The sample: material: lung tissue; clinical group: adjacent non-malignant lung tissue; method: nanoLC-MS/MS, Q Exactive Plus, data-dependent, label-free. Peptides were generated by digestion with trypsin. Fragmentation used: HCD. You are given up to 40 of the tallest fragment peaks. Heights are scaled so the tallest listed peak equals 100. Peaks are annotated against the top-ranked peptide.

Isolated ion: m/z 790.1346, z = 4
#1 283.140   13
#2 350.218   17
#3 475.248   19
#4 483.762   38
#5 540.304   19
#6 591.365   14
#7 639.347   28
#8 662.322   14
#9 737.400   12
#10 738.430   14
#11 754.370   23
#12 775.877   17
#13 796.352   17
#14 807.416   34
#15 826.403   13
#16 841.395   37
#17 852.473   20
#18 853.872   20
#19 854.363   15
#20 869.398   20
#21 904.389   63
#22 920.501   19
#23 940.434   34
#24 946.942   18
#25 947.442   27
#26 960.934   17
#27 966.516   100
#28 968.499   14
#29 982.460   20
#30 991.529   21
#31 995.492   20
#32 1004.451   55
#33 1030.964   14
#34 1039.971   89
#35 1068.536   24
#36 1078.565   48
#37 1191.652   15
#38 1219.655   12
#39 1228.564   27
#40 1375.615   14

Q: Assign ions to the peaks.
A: 639.347 [y5], 754.370 [y6], 869.398 [y7], 940.434 [y8], 1068.536 [y9], 1228.564 [y10], 1375.615 [y11], 796.352 [y13^2+], 853.872 [y14^2+], 904.389 [y15^2+], 960.934 [y16^2+], 1004.451 [y17^2+], 1039.971 [y18^2+], 982.460 [y25^3+], 350.218 [b3], 591.365 [b5], 738.430 [b6], 852.473 [b7], 966.516 [b8], 483.762 [b8^2+], 540.304 [b9^2+], 1030.964 [y18-18^2+], 475.248 [b8-17^2+], 1219.655 [b11-18]

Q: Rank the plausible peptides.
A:
1) VIHLQFNNIASITDDTFC[+57.0215]KAN[+0.9840]DTSYIR: 99%

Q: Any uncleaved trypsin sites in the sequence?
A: 1, after K19.

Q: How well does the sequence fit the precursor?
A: Since the calculated m/z is 790.1369, the error works out to -2.9 ppm.

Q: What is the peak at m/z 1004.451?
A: For m/z 1004.451, the assignment is y17^2+: the last 17 residues (SITDDTFCKANDTSYIR), charge 2+.

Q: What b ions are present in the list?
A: b3, b5, b6, b7, b8 and b9.